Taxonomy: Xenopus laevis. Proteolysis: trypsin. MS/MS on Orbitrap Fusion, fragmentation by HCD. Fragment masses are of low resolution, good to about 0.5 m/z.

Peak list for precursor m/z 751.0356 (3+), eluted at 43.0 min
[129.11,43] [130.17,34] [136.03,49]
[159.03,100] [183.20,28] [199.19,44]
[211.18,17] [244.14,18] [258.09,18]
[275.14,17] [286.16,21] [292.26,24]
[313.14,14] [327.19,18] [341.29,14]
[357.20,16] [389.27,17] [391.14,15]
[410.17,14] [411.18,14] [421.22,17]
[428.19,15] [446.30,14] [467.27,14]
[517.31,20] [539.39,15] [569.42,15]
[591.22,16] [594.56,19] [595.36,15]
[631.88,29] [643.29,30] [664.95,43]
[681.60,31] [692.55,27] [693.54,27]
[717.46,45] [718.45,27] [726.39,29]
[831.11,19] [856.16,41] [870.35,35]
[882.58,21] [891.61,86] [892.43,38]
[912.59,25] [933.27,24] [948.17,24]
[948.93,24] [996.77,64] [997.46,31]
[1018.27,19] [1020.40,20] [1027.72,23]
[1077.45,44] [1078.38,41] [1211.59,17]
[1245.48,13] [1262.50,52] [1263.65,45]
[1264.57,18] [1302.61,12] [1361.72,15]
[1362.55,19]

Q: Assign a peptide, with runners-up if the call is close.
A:
  TPSAAYLWVGQGSTDAEKNGAK	very high, 99%

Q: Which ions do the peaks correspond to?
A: 129.11 y_1-H2O | 136.03 imm(Y) | 159.03 imm(W) | 199.19 b_2 | 258.09 a_3 or y_3-NH3 | 275.14 y_3 | 286.16 b_3 | 357.20 b_4 | 389.27 y_4 | 410.17 b_5-H2O | 428.19 b_5 | 467.27 y_9²⁺ | 517.31 y_5 | 539.39 y_11²⁺ | 591.22 b_6 | 631.88 y_13²⁺ | 681.60 y_14²⁺ | 717.46 y_7 | 718.45 y_7 M+1 | 831.11 y_16²⁺ | 912.59 y_17²⁺ | 933.27 y_9 | 948.17 y_18²⁺ | 1020.40 y_10 | 1077.45 y_11 | 1262.50 y_13 | 1263.65 y_13 M+1 | 1361.72 y_14

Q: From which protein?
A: Gelsolin (gsn.L, A0A8J1LI29), residues 586 to 607; the same sequence is also encoded elsewhere (other genes: 1).

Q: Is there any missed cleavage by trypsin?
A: After K18; 1 in total.

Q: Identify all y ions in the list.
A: y3, y4, y5, y7, y9, y10, y11, y13, y14, y16, y17 and y18.